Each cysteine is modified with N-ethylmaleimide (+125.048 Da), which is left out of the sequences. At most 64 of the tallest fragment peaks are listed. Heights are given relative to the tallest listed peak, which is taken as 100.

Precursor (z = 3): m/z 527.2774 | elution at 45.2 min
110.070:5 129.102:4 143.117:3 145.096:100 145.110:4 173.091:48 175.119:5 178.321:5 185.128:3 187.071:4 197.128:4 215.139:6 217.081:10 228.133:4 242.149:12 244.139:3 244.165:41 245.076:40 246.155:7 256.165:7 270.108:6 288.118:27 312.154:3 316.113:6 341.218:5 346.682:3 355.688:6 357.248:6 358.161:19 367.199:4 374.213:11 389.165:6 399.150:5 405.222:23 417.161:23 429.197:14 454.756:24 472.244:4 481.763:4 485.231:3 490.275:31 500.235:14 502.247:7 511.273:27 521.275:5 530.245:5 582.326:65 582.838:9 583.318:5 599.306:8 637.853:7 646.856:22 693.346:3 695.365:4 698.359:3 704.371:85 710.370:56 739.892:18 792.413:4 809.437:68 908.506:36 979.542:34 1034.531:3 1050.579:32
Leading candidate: TADEIAAVVQAHQAR, 99%
Modified residues: none
Calculated mass: 1578.8114 Da
Intensity explained: 81%
Bond coverage: 13 of 14
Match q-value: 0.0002
Measured neutral mass: 1578.810 Da
Order not fixed by the main ion series: Q10-A11
Peak assignments:
immonium H: 110.070
a2: 145.096
b2: 173.091
y1: 175.119
internal-IA: 185.128
internal-AD: 187.071
internal-DE-CO: 217.081
internal-VQ: 228.133
internal-AAV: 242.149
internal-DE: 245.076
y2: 246.155
internal-IAA: 256.165
b3-H2O: 270.108
b3: 288.118
internal-ADE: 316.113
internal-AAVV: 341.218
y6 2+: 355.688
internal-DEI: 358.161
y3: 374.213
a4: 389.165
b4-H2O: 399.150
y7 2+: 405.222
b4: 417.161
internal-ADEI: 429.197
y8 2+: 454.756
y9-NH3 2+: 481.763
y9 2+: 490.275
a5: 502.247
y4: 511.273
precursor-H2O 3+: 521.275
b5: 530.245
y12-H2O 2+: 637.853
y12 2+: 646.856
y6-NH3: 693.346
y13-H2O 2+: 695.365
y13 2+: 704.371
y6: 710.370
y14 2+: 739.892
y7-NH3: 792.413
y7: 809.437
y8: 908.506
y9: 979.542
y10: 1050.579

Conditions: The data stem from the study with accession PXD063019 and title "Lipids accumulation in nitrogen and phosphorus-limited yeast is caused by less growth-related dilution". Organisms in this study: Yarrowia lipolytica and Rhodotorula toruloides. Conditions of this sample: strain: IFO0880; material: cells; method: label-free data-dependent acquisition, Orbitrap Fusion Lumos. The protease here was trypsin. Fragmented by HCD.